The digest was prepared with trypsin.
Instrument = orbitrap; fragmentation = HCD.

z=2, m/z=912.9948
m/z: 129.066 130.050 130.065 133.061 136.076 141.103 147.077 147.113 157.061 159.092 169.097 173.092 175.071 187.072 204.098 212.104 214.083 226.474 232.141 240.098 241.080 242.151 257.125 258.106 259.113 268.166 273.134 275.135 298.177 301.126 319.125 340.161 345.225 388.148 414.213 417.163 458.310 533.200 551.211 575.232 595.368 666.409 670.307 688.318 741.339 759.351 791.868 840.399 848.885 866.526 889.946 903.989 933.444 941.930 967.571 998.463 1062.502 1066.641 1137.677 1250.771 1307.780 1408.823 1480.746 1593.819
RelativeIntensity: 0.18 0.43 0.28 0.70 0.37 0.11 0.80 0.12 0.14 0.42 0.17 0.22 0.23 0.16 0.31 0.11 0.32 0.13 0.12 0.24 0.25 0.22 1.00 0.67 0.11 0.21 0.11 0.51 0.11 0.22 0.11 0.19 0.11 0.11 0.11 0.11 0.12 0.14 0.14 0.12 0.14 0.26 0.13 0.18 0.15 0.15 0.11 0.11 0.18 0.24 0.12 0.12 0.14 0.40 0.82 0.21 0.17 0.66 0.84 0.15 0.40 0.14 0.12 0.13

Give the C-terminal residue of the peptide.
That is arginine (R).

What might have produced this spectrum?
TAEDTGLAVTTVAHLLGR
Certainty: very high, 99%

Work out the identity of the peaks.
232.14 → y2 +GR
345.23 → y3 +L
458.31 → y4 +L
595.37 → y5 +H
666.41 → y6 +A
866.53 → y8 +TV
967.57 → y9 +T
1066.64 → y10 +V
1137.68 → y11 +A
1250.77 → y12 +L
1307.78 → y13 +G
1408.82 → y14 +T
173.09 → b2 +TA
417.16 → b4 +ED
575.23 → b6 +TG
688.32 → b7 +L
759.35 → b8 +A
670.31 → b7-18
741.34 → b8-18
903.99 → precursor-18^2
242.15 → internal GLA

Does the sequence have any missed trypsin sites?
Zero missed sites.